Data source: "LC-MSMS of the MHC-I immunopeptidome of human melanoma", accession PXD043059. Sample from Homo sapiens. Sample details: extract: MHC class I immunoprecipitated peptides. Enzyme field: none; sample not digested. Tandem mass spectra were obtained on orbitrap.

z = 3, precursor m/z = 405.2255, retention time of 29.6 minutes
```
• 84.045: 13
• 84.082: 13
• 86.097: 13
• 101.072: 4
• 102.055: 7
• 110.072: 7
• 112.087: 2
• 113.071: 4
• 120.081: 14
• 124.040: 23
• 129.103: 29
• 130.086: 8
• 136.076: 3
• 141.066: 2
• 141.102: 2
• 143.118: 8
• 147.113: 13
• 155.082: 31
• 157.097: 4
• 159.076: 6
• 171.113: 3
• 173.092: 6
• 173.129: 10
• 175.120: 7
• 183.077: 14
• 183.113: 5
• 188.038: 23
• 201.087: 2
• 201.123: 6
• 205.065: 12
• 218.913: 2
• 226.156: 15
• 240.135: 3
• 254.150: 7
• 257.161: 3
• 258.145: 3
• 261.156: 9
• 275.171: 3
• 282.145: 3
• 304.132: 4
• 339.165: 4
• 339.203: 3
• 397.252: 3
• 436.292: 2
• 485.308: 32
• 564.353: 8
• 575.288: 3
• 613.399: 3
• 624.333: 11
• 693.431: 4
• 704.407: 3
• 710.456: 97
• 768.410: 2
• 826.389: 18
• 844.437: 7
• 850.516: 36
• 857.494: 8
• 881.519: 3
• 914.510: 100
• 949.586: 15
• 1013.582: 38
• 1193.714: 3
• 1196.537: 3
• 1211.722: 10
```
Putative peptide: EAVGM[+15.9949]PKPLQK
Assignment confidence: confident
Close rivals: -
Molecular formula: C53H92N14O16S
Theoretical neutral mass: 1212.6536 Da
Share of listed intensity explained: 69%
Backbone bonds with an ion: 8 of 10
Source protein: Rho guanine nucleotide exchange factor 40 (ARHGEF40, Q8TER5)
Taxon: Homo sapiens
Order taken from the database: E1-A2, P8-L9
Fragment assignments: 147.11 y1 +K, 275.17 y2 +Q, 485.31 y4 +PL, 613.40 y5 +K, 710.46 y6 +P, 857.49 y7 +M[+15.9949], 914.51 y8 +G, 1013.58 y9 +V, 201.09 b2 +EA, 129.10 y1-H2O, 130.09 y1-NH3, 257.16 y2-H2O, 258.15 y2-NH3, 693.43 y6-NH3, 850.52 y8-CH4SO, 949.59 y9-CH4SO, 183.08 b2-H2O, 282.15 b3-H2O, 339.17 b4-H2O, 102.06 a1, 173.09 a2, 143.12 int AV-CO, 157.10 int VG, 171.11 int AV, 205.07 int GM[+15.9949], 226.16 int PK, 304.13 int VGM[+15.9949], 339.20 int PLQ, 436.29 int PKPL, 564.35 int PKPLQ, 84.05 E-H2O immonium, 84.08 K-NH3 immonium, 86.10 L/I immonium, 101.07 Q immonium